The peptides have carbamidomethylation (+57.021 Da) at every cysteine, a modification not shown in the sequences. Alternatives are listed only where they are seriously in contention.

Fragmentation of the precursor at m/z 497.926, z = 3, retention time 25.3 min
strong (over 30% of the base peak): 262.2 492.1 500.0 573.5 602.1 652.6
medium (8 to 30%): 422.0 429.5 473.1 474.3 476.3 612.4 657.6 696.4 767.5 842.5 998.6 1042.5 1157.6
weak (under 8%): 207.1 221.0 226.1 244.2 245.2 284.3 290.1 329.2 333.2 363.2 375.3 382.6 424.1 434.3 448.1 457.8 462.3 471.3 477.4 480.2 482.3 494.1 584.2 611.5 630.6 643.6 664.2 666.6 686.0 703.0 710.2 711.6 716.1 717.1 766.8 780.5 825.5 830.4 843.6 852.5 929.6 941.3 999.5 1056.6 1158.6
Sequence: GMTGFGVPRDVIDK 0.99
Explained intensity: 65%
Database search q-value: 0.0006
Protein match: Calponin-like protein OV9M (clik-1, Q23050)
Protein positions: 117-130
Measured neutral mass: 1490.756 Da
Peak annotations: 244.2 [y2-H2O+], 262.2 [y2+], 290.1 [b3+], 329.2 [b4-H2O+], 375.3 [y3+], 422.0 [y7++], 429.5 [y12-H2O+++], 471.3 [y8++], 473.1 [y13-H2O+++], 474.3 [y4+], 476.3 [b5-H2O+], 477.4 [b5-H2O+ isotope], 492.1 [parent-H2O+++], 494.1 [b5+], 500.0 [y9++], 573.5 [y10++], 602.1 [y11++], 652.6 [y12++], 842.5 [y7+], 843.6 [y7+ isotope], 998.6 [y9+], 999.5 [y9+ isotope]

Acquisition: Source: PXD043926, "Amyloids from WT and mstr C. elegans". The sample derives from Caenorhabditis elegans. Sample conditions: strain: N2; genotype: wild type; material: whole worms; time: young adult; extract: amyloid enrichment (water-recovered, NaCl-precipitated insoluble fraction). The sample was digested using trypsin. MS2 spectra: HCD, acquired on Orbitrap Fusion Lumos. Low-resolution MS/MS; allow 0.5 m/z on fragment masses.